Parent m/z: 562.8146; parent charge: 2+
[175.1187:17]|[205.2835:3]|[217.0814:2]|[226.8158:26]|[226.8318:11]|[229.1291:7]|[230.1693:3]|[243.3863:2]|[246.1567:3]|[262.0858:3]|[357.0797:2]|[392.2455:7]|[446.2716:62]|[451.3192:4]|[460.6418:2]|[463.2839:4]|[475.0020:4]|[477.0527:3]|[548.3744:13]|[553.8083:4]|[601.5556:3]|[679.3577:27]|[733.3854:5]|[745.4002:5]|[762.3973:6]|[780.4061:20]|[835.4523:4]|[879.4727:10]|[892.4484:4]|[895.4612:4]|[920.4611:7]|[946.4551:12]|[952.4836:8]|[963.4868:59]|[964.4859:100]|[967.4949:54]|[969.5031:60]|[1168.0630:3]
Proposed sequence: [TMTpro]-SATDTVAR (0.99)
PTMs: a TMTpro tag on the N-terminus | Chemical formula: C40[13C]7H82N12[15N]2O17 | Calculated mass: 1123.6158 Da | Error: -1.0 ppm | Matched intensity: 30% | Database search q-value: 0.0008 | Protein: Uncharacterized protein (Bd3026, Q6MIW9) | Residues: 655-662 | Organism: Bdellovibrio bacteriovorus | Neutral mass: 1123.615 Da | Residues whose order the peaks leave open: T3-D4
Fragment matches:
y1 175.1187
y2-17 229.1291
y2 246.1567
b1 392.2455
y4 446.2716
b2 463.2839
precursor-18^2 553.8083
b4 679.3577
y7 733.3854
b5-18 762.3973
b5 780.4061
b6 879.4727

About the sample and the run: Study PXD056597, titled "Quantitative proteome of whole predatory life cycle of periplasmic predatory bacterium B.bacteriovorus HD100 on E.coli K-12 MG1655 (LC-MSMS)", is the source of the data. Material from Bdellovibrio bacteriovorus HD100 was analysed. Experimental condition: strain: HD100 and K-12 MG1655; material: cell pellet; genotype: wild type; medium: Ca/HEPES buffer. Proteins were proteolysed with trypsin. MS used: Orbitrap Fusion Lumos.